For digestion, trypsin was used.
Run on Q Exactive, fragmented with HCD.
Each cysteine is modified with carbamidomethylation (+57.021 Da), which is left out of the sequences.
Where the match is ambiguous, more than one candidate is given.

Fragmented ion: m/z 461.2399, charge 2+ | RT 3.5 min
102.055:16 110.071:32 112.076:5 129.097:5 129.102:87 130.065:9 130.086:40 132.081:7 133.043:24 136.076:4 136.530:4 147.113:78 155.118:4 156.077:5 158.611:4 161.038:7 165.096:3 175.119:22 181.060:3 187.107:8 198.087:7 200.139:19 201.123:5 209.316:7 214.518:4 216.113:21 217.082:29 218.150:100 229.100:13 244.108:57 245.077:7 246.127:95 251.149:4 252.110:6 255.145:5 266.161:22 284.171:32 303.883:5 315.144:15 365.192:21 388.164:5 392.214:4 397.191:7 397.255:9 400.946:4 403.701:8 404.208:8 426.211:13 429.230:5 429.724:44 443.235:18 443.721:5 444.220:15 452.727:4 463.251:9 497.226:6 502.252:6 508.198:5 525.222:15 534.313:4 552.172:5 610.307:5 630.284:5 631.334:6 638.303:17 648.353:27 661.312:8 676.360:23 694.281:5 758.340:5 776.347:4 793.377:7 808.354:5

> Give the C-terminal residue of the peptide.
Residue: lysine (K).

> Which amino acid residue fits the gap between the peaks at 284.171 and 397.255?
The step is 113.084; leucine or isoleucine (L/I) has residue mass 113.084 and matches it.

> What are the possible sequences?
CINHLHK
Estimated probability: 99%
Alternative assignments: none

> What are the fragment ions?
110.071: imm. H | 129.102: y1-18 | 130.086: y1-17 | 133.043: a1 | 147.113: y1 | 246.127: a2 | 266.161: y2-18 | 284.171: y2 | 365.192: int(INH) | 388.164: b3 | 397.255: y3 | 452.727: precursor-17^2+ | 497.226: a4 | 502.252: int(NHLH) | 508.198: b4-17 | 525.222: b4 | 534.313: y4 | 610.307: a5 | 631.334: y5-17 | 638.303: b5 | 648.353: y5 | 758.340: b6-17